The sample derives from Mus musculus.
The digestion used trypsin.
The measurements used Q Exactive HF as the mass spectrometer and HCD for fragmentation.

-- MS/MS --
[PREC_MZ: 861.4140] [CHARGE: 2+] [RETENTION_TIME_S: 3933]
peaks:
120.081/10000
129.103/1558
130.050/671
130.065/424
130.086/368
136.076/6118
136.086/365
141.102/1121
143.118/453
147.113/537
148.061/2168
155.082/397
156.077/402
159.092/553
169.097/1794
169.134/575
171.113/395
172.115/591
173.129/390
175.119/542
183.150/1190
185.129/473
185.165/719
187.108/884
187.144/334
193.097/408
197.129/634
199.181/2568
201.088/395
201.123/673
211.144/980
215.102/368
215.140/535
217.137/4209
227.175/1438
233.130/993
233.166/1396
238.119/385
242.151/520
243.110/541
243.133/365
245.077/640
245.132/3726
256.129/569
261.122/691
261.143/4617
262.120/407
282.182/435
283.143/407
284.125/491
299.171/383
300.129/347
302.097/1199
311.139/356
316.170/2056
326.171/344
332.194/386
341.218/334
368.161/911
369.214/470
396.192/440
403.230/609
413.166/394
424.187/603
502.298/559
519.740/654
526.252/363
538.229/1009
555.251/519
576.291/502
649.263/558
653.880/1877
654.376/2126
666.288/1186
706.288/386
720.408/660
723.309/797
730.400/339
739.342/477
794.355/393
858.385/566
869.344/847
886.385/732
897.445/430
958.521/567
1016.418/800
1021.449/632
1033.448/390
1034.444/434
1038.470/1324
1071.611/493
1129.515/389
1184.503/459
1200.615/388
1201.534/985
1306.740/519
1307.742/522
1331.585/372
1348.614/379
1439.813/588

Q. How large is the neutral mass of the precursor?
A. With 1.00728 as the proton mass, (m/z − 1.00728) × 2 = 1720.813 Da.

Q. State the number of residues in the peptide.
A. 14 residues in total.

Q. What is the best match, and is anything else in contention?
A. MLAPYYNQGYFLIE
P(correct): 99%

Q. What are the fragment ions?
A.
120.081  F immonium
136.076  Y immonium
261.143  y2
217.137  a2
245.132  b2
199.181  int LI-28
148.061  y1
316.170  b3
169.097  int AP
227.175  int LI
1038.470  b9
666.288  int PYYNQ
141.102  int AP-28
538.229  int PYYN
233.130  int PY-28
1201.534  b10
368.161  int GYF
723.309  int PYYNQG
261.122  int PY
130.050  y1-18
1021.449  b9-17
424.187  int PYY
243.110  int NQ
576.291  b5
739.342  b6
185.129  int LA
1184.503  b10-17
282.182  int LAP
283.143  int YF-28
1129.515  y9-17
1348.614  b11
1331.585  b11-17
243.133  y2-18
311.139  int YF
300.129  int NQG